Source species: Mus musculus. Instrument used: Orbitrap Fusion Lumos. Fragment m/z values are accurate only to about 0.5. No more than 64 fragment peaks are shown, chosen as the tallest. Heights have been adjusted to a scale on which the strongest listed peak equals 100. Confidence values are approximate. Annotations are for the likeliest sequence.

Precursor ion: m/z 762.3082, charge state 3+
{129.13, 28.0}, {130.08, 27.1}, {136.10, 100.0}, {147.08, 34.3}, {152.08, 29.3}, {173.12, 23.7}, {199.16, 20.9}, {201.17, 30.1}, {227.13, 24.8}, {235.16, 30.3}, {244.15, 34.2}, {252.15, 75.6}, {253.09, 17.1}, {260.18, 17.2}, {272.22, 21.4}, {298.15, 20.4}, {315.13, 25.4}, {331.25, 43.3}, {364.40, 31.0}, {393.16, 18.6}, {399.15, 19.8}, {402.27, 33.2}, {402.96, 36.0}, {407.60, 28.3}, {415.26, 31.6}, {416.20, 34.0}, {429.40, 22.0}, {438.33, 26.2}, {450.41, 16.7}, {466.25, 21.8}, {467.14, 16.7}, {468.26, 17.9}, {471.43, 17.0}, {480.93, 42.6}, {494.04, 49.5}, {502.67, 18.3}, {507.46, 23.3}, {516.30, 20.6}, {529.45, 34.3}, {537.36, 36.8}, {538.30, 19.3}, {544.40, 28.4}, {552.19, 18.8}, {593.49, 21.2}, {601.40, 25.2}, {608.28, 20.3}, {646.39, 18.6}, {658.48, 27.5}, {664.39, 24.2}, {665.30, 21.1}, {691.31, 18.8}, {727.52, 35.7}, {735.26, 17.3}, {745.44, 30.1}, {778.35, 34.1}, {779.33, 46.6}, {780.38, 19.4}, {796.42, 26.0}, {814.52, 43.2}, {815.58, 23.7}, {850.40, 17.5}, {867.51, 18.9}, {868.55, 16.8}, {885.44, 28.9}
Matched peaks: 129.13 y1-H2O; 147.08 y1; 244.15 y5++; 252.15 b2; 260.18 y2; 331.25 y3; 438.33 b9-H3PO4++; 544.40 y6; 601.40 y7; 608.28 b6; 658.48 y8; 691.31 b7-H2O; 745.44 y9; 778.35 b8-H3PO4; 814.52 b15++ or y10-H3PO4
Best hit: NHPGSDTS(+79.97)PEAEAS(+79.97)SGGGGVALK (50%); or NHPGSDTS(+79.97)PEAEASS(+79.97)GGGGVALK (20%); or NHPGSDT(+79.97)SPEAEAS(+79.97)SGGGGVALK (15%); or NHPGSDT(+79.97)SPEAEASS(+79.97)GGGGVALK (5%)